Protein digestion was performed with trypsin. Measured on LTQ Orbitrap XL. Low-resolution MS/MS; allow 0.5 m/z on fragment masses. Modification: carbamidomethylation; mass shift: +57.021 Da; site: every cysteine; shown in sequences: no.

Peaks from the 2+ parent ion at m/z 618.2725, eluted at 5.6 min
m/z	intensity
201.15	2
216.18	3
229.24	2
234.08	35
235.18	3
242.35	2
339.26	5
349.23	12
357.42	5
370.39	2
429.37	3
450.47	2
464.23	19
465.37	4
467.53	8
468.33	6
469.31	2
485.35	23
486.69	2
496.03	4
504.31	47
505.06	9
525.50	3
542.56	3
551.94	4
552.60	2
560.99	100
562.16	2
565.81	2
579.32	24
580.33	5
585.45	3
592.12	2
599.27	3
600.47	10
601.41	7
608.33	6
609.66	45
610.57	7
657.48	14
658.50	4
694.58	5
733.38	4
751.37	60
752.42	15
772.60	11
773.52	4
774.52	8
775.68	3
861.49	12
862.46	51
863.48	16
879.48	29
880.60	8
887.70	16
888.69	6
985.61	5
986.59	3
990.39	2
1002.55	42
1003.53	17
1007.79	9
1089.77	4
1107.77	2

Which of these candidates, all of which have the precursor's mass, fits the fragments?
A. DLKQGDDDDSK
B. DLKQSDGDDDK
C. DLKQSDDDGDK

DLKQGDDDDSK, labeled A. b and y ions that find a matching peak: 19 for A, 9 for B and 9 for C.

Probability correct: 99%
Fragment ions:
ion	m/z
y10^2+	560.99
y7	751.37
y8-NH3	862.46
y9^2+	504.31
precursor-H2O^2+	609.66
b9	1002.55
y2	234.08
y8	879.48
y5	579.32
b4	485.35
y4	464.23
b9 isotope	1003.53
b8	887.70
y8-NH3 isotope	863.48
y7 isotope	752.42
b6	657.48
y3	349.23
y8-H2O	861.49
b7	772.60
y9	1007.79
y8 isotope	880.60
b4-H2O	467.53
b8 isotope	888.69
b3	357.42
b3-H2O	339.26
b9-NH3	985.61
y5 isotope	580.33
y7-H2O	733.38
b7 isotope	773.52
y4 isotope	465.37
b6 isotope	658.50
b9-NH3 isotope	986.59
b5	542.56
b5-NH3	525.50
y2-H2O	216.18
a2	201.15
b2	229.24